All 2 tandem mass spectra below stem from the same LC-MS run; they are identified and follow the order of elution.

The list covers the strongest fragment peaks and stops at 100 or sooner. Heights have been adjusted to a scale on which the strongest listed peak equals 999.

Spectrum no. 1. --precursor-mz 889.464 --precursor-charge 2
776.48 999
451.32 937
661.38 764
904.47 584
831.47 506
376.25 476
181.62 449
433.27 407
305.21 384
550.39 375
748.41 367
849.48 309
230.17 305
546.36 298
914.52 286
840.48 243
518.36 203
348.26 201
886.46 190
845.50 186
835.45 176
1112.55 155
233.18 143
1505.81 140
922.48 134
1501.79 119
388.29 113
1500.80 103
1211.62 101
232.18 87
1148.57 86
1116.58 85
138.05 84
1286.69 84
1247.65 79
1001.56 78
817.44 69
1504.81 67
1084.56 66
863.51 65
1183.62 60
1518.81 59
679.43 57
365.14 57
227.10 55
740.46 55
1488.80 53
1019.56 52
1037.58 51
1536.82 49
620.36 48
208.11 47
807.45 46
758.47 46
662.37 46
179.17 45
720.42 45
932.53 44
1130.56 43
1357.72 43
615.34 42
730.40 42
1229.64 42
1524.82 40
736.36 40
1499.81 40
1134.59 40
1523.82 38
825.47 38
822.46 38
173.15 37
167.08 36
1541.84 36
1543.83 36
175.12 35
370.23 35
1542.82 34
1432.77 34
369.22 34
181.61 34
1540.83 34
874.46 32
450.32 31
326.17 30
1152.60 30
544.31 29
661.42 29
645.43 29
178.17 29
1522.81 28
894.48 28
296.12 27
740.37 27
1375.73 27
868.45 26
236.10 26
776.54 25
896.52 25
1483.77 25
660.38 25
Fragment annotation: [(451.32, "y1"), (550.39, "y2"), (679.43, "y3"), (776.48, "y4"), (376.25, "b1"), (433.27, "b2"), (546.36, "b3"), (661.38, "b4"), (748.41, "b5"), (835.45, "b6"), (661.42, "y3-H2O"), (758.47, "y4-H2O"), (845.50, "y5-H3PO4"), (932.53, "y6-H3PO4"), (1019.56, "y7-H3PO4"), (1134.59, "y8-H3PO4"), (730.40, "b5-H2O"), (817.44, "b6-H2O"), (904.47, "b7-H3PO4"), (1130.56, "b9-H3PO4"), (1229.64, "b10-H3PO4"), (348.26, "a1"), (518.36, "a3"), (720.42, "a5"), (807.45, "a6"), (840.48, "parent-H3PO4++"), (227.10, "internal-PE"), (326.17, "internal-PEV"), (305.21, "intact tag")]
Rank 1: (tmtpro)-AGIDSSS(ph)PEVK(tmtpro)
Confidence in the match: 95%

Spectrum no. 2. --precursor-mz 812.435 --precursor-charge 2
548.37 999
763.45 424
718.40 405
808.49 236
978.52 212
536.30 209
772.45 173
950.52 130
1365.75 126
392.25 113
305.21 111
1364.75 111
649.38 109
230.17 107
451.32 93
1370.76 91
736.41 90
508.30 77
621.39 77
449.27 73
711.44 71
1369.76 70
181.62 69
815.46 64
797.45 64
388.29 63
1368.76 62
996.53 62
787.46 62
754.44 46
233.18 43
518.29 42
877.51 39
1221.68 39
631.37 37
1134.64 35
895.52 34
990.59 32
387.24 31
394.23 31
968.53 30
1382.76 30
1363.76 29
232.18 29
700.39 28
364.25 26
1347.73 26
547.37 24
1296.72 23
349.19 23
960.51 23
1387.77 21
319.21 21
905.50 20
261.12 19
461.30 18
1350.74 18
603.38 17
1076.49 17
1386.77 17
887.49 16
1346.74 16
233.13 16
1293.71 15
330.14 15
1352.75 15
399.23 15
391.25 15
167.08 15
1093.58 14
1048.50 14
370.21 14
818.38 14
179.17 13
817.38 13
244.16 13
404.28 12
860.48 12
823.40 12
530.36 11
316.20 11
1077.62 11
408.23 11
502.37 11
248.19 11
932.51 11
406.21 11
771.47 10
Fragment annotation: [(451.32, "y1"), (548.37, "y2"), (711.44, "y3"), (808.49, "y4"), (392.25, "b1"), (449.27, "b2"), (536.30, "b3"), (649.38, "b4"), (1076.49, "b7"), (530.36, "y2-H2O"), (877.51, "y5-H3PO4"), (990.59, "y6-H3PO4"), (1077.62, "y7-H3PO4"), (1134.64, "y8-H3PO4"), (518.29, "b3-H2O"), (631.37, "b4-H2O"), (718.40, "b5-H3PO4"), (815.46, "b6-H3PO4"), (978.52, "b7-H3PO4"), (364.25, "a1"), (508.30, "a3"), (621.39, "a4"), (1048.50, "a7"), (763.45, "parent-H3PO4++"), (233.13, "internal-PY-CO"), (261.12, "internal-PY"), (305.21, "intact tag")]
Rank 1: (tmtpro)-SGSIS(ph)PYPK(tmtpro)
Confidence in the match: 99%

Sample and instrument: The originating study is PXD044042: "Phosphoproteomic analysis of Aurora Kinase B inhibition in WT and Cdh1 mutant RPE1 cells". organism=Homo sapiens. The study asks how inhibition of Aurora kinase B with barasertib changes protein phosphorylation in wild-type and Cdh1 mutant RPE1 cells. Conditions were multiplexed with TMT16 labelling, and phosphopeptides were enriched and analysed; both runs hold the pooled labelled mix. The sample: strain: RPE1; material: cells; tmt mix: wild type and Cdh1 mutant, barasertib and untreated. The peptides come from proteins digested with trypsin. Instrument: Orbitrap Eclipse; fragmentation: HCD.